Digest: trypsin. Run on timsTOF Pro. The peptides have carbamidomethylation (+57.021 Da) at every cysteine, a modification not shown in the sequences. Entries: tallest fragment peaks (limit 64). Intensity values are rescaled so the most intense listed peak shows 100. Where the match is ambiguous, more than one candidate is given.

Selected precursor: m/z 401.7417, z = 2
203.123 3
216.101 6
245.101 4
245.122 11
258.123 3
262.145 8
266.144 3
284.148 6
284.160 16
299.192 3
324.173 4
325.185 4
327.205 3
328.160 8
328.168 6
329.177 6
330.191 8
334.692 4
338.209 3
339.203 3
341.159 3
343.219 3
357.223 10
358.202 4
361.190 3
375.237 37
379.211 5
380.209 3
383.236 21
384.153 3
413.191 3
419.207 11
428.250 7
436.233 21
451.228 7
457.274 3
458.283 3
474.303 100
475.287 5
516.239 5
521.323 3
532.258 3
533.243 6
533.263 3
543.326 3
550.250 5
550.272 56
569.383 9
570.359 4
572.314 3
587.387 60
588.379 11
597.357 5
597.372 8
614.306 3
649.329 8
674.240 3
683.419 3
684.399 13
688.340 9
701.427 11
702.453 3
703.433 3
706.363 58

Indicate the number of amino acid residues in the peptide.
The peptide is 7 residues long.

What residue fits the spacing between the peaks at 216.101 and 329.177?
Gap 113.076: leucine or isoleucine (L/I), residue mass 113.084.

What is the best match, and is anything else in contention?
TNIVLSR (prob. 0.98)

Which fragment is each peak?
216.101 = b2; 245.122 = y2-NH3; 327.205 = NIV internal; 329.177 = b3; 357.223 = y3-H2O; 358.202 = y3-NH3; 375.237 = y3; 428.250 = b4; 457.274 = y4-NH3; 474.303 = y4; 569.383 = y5-H2O; 570.359 = y5-NH3; 587.387 = y5; 683.419 = y6-H2O; 684.399 = y6-NH3; 701.427 = y6

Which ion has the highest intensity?
The ion observed at m/z 474.303 is y4. It represents the last 4 residues (VLSR), charge 1+.